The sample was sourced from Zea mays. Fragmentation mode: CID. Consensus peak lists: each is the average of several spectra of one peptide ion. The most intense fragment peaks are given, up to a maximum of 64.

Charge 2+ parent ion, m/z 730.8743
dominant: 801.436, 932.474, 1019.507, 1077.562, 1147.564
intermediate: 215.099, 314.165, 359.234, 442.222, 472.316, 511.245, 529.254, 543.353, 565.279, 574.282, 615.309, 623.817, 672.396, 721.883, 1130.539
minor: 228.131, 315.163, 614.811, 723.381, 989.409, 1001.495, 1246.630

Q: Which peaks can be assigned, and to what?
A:
1019.507,y9
801.436,y7
932.474,y8
1147.564,y10
672.396,y6
565.279,y10-H2O^2
623.817,y11^2
359.234,y3
543.353,y5
529.254,b5
314.165,b3
574.282,y10^2
442.222,b4
472.316,y4
1130.539,y10-NH3
615.309,y11-NH3^2
215.099,b2
511.245,b5-H2O
315.163,internal VQS
614.811,y11-H2O^2
228.131,internal VQ
1246.630,y11
1001.495,y9-H2O
989.409,b9

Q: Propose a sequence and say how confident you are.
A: DVVQSMEEAIIAR, secure, 99%

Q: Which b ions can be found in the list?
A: b2, b3, b4, b5 and b9.

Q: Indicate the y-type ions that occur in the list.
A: y3, y4, y5, y6, y7, y8, y9, y10 and y11.